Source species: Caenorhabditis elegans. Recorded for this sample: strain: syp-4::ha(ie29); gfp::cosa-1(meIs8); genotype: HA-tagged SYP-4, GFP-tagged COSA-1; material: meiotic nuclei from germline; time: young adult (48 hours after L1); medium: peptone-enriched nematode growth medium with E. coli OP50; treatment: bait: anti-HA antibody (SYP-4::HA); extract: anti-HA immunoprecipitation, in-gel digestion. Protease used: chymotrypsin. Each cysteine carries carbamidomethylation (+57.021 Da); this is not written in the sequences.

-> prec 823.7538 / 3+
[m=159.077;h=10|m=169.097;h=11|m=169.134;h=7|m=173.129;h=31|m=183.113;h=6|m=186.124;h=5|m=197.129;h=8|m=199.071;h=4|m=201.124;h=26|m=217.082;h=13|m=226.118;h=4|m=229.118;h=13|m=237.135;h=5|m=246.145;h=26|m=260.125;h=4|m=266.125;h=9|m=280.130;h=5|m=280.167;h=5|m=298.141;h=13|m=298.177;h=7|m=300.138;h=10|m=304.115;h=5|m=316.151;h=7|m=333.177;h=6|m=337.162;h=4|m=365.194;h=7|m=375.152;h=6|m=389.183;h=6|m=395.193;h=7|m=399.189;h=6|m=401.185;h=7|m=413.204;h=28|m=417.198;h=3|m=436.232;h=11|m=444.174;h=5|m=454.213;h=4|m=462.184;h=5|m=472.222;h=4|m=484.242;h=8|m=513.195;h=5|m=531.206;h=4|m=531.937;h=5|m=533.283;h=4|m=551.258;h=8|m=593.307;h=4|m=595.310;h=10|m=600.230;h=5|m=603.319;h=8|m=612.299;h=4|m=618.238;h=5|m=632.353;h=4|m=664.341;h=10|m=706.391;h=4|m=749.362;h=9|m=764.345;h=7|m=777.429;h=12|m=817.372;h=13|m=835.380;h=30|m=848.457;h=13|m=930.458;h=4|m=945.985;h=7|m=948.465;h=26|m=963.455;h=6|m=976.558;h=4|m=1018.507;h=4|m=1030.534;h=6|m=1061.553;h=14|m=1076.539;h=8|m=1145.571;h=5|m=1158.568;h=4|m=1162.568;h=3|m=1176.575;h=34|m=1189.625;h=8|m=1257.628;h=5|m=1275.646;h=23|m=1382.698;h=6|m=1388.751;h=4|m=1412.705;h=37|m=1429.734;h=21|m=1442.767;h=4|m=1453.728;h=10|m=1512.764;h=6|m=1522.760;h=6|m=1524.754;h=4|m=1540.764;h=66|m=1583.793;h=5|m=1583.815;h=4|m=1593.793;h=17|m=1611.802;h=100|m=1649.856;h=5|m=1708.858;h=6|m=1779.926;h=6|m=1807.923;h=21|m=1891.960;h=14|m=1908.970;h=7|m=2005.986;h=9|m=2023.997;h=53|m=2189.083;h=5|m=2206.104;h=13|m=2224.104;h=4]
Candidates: {"SATDSSSKAIIDVHQAPVTDISLN": "confident, 99%"}
Modified residues: none | Elemental formula: C104H173N29O40 | Calculated monoisotopic mass: 2468.2395 Da | Error: +0.0 ppm | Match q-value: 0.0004 | Precursor neutral mass: 2468.240 Da | Peptide ends: one end was not made by the enzyme | Order not shown by the fragments: S1-A2, S6-K8, L23-N24
Interpreted peaks:
m/z 159.077: b2
m/z 169.097: int(AP)
m/z 169.134: int(PV-28)
m/z 173.129: int(VT-28)
m/z 183.113: int(VT-18)
m/z 197.129: int(PV)
m/z 199.071: int(TD-18)
m/z 201.124: int(VT)
m/z 217.082: int(TD)
m/z 229.118: y2-17
m/z 237.135: int(VH)
m/z 246.145: y2
m/z 260.125: b3
m/z 266.125: int(HQ)
m/z 280.167: int(PVT-18)
m/z 298.177: int(PVT)
m/z 304.115: int(TDS)
m/z 316.151: y3-17
m/z 333.177: y3
m/z 337.162: int(HQA)
m/z 365.194: int(VHQ)
m/z 375.152: b4
m/z 413.204: int(PVTD)
m/z 417.198: int(TDIS)
m/z 436.232: int(VHQA)
m/z 444.174: b5-18
m/z 462.184: b5
m/z 531.206: b6-18
m/z 618.238: b7-18
m/z 764.345: b8
m/z 817.372: b9-18
m/z 835.380: b9
m/z 930.458: b10-18
m/z 945.985: b19-18(2+)
m/z 948.465: b10
m/z 1061.553: b11
m/z 1158.568: b12-18
m/z 1176.575: b12
m/z 1257.628: b13-18
m/z 1275.646: b13
m/z 1412.705: b14
m/z 1512.764: a15
m/z 1522.760: b15-18
m/z 1540.764: b15
m/z 1583.815: a16
m/z 1593.793: b16-18
m/z 1611.802: b16
m/z 1708.858: b17
m/z 1779.926: a18
m/z 1807.923: b18
m/z 1891.960: b19-17
m/z 1908.970: b19
m/z 2005.986: b20-18
m/z 2023.997: b20
m/z 2206.104: b22-18
m/z 2224.104: b22